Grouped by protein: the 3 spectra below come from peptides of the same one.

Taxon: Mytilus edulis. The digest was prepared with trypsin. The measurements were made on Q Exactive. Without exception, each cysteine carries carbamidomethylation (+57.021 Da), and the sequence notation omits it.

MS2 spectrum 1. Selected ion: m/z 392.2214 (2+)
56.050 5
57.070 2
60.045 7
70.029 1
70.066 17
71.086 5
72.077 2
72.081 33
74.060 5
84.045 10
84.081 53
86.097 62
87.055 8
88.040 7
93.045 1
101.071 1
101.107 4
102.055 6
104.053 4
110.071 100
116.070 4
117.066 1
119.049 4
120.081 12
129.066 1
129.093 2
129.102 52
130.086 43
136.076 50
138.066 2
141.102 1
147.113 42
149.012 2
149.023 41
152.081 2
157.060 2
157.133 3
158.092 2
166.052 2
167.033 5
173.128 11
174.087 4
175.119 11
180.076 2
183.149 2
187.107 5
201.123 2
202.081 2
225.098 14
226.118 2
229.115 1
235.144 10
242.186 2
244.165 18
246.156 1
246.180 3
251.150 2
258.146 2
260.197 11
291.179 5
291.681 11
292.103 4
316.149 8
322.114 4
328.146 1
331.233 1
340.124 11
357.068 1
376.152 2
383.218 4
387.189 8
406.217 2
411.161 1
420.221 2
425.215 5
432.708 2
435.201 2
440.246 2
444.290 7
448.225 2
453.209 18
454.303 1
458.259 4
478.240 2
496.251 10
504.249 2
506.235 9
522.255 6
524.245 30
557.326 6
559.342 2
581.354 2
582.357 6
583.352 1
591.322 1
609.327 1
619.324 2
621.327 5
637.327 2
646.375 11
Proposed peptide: HSDLALK (very high, 98%)
Fragment assignments: 60.045 immonium S | 84.081 immonium K-NH3 | 86.097 immonium L/I | 88.040 immonium D | 101.107 immonium K | 110.071 immonium H | 129.102 y1-H2O | 130.086 y1-NH3 | 147.113 y1 | 201.123 internal DL-CO | 225.098 b2 | 229.115 internal DL | 242.186 y2-H2O | 260.197 y2 | 316.149 internal SDL | 322.114 b3-H2O | 331.233 y3 | 340.124 b3 | 383.218 parent-H2O++ | 387.189 internal SDLA | 425.215 a4 | 435.201 b4-H2O | 453.209 b4 | 496.251 a5 | 506.235 b5-H2O | 524.245 b5 | 559.342 y5 | 619.324 b6-H2O | 637.327 b6 | 646.375 y6

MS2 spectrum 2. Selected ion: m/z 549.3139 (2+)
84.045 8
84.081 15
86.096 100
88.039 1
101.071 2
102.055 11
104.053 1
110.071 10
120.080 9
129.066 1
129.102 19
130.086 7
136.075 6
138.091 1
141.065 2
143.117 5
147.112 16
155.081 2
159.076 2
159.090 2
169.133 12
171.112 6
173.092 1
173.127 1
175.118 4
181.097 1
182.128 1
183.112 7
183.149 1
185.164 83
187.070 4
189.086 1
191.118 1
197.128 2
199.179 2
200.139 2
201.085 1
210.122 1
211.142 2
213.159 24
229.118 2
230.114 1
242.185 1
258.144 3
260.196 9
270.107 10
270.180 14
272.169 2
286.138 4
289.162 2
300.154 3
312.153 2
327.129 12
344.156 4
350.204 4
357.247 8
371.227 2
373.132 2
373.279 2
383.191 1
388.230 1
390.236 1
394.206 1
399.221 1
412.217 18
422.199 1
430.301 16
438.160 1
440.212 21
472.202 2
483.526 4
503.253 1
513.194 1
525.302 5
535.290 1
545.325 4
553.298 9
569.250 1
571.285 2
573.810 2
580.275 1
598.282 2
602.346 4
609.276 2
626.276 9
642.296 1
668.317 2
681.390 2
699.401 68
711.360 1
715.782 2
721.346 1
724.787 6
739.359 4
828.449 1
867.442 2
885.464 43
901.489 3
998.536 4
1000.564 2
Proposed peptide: VIGEPGDGIIK (very high, 99%)
Fragment assignments: 84.045 immonium E-H2O | 84.081 immonium K-NH3 | 86.096 immonium L/I | 88.039 immonium D | 102.055 immonium E | 129.102 y1-H2O | 130.086 y1-NH3 | 143.117 internal IG-CO | 147.112 y1 | 155.081 internal PG | 159.076 internal GE-CO | 171.112 internal IG | 185.164 a2 | 187.070 internal GE | 213.159 b2 | 242.185 a3 | 260.196 y2 | 270.107 internal PGD | 270.180 b3 | 286.138 internal DGI | 300.154 internal IGE | 327.129 internal PGDG | 350.204 y7++ | 371.227 a4 | 373.279 y3 | 399.221 b4 | 430.301 y4 | 440.212 internal PGDGI | 525.302 a6 | 535.290 b6-H2O | 545.325 y5 | 553.298 b6 | 602.346 y6 | 668.317 b7 | 681.390 y7-H2O | 699.401 y7 | 828.449 y8 | 885.464 y9

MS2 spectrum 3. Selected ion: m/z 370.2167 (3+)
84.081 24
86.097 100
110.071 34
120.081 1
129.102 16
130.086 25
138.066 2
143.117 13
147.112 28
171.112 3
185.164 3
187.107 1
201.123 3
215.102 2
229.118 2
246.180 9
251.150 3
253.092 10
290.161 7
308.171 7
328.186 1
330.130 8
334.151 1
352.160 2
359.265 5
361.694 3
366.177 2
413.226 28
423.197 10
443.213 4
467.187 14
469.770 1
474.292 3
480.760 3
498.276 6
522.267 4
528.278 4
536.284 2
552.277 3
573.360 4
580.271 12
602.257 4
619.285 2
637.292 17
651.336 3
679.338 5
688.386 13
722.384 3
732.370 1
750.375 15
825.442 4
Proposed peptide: LGLHDVDLVK (very high, 99%)
Fragment assignments: 84.081 immonium K-NH3 | 86.097 immonium L/I | 110.071 immonium H | 129.102 y1-H2O | 130.086 y1-NH3 | 143.117 a2 | 147.112 y1 | 171.112 b2 | 187.107 internal DV-CO | 201.123 internal DL-CO | 215.102 internal DV | 229.118 internal DL | 246.180 y2 | 251.150 internal LH | 253.092 internal HD | 308.171 internal GLH | 328.186 internal VDL | 330.130 internal DVD | 352.160 internal HDV | 359.265 y3 | 366.177 internal LHD | 413.226 y7++ | 423.197 internal GLHD | 443.213 internal DVDL | 467.187 internal HDVD | 469.770 y8++ | 474.292 y4 | 498.276 y9++ | 536.284 b5 | 573.360 y5 | 688.386 y6 | 722.384 a7 | 732.370 b7-H2O | 750.375 b7 | 825.442 y7

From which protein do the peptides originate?
UspA domain-containing protein (MEDL_8814, A0A8S3QCG3).

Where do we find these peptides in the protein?
HSDLALK (20-26), LGLHDVDLVK (91-100), VIGEPGDGIIK (101-111).

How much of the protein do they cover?
Residues covered: 28; residues in the protein: 156; coverage: 18%.